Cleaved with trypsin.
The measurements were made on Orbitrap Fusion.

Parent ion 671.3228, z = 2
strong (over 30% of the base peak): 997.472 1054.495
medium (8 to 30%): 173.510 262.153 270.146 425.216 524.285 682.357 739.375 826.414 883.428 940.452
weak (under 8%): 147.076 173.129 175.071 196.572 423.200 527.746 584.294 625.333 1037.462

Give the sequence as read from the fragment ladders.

The precursor ion (m/z 671.3228, charge 2+) has a neutral mass of 1340.631 Da.

Reading the y ions from the C-terminus, with water plus a proton (19.018) as the start:
y2 262.153: +243.135 = a gap, perhaps D + K, or R + S
y3 425.216: +163.063 = Y
y4 524.285: +99.069 = V
y5 625.333: +101.048 = T
y6 682.357: +57.024 = G
y7 739.375: +57.018 = G
y8 826.414: +87.039 = S
y9 883.428: +57.014 = G
y10 940.452: +57.024 = G
y11 997.472: +57.020 = G
y12 1054.495: +57.023 = G
Interval from the last y ion to the full peptide (MH+): 287.14 = a gap, perhaps M + R, or T + W

What the steps support is {287.14}GGGGSGGTVY{243.135}; they leave the rest open.

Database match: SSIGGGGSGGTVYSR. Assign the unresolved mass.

287.14 Da is SSI, whose residues add up to 287.148.
243.135 Da is SR, whose residues add up to 243.133.
Whole peptide: calculated 1340.632 Da, measured 1340.631.

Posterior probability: 99%
Fragment assignments: y(12) 1054.495, y(11) 997.472, y(10) 940.452, y(7) 739.375, y(9) 883.428, y(3) 425.216, y(8) 826.414, b(3)-H2O 270.146, y(6) 682.357, y(4) 524.285, y(2) 262.153, b(2) 175.071, y(13)^2 584.294, y(12)^2 527.746, y(5) 625.333, y(12)-NH3 1037.462, a(2) 147.076